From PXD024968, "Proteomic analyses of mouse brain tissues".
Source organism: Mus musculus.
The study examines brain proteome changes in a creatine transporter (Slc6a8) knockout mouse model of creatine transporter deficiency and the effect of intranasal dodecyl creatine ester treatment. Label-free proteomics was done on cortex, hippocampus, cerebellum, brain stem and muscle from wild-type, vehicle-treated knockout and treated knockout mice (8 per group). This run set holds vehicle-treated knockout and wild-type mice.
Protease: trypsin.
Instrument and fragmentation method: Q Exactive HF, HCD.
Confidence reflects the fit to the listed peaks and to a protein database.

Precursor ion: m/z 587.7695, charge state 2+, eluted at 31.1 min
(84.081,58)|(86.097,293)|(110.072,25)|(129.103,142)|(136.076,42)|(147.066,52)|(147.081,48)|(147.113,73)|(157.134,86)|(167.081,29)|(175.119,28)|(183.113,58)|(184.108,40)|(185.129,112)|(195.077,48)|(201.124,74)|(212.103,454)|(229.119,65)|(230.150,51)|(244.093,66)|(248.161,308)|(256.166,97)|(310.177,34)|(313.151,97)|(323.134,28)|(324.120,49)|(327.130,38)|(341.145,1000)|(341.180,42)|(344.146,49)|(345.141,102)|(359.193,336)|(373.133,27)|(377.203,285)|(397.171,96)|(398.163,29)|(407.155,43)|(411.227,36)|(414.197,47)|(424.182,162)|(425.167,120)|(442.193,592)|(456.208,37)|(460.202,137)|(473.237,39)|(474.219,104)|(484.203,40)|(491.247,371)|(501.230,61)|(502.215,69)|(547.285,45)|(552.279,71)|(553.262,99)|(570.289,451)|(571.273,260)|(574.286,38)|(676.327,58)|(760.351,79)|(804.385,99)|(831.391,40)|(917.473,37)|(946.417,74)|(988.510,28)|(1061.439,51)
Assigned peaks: 147.113 is y1, 310.177 is y2, 411.227 is y3, 574.286 is y4, 760.351 is y6, 831.391 is y7, 946.417 is y8, 1061.439 is y9, 229.119 is b2, 344.146 is b3, 129.103 is y1-H2O, 397.171 is b4-H2O, 201.124 is a2, 84.081 is K-NH3 immonium, 86.097 is L/I immonium, 136.076 is Y immonium
Peptide call: LDDAGEYTYK
ID confidence: 90%
PTMs: none
Error: +4.6 ppm
Backbone bonds with an ion: 8 of 9
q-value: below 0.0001
Source protein: Titin (Ttn, A2ASS6)
Residues: 2689-2698
Observed mass: 1173.524 Da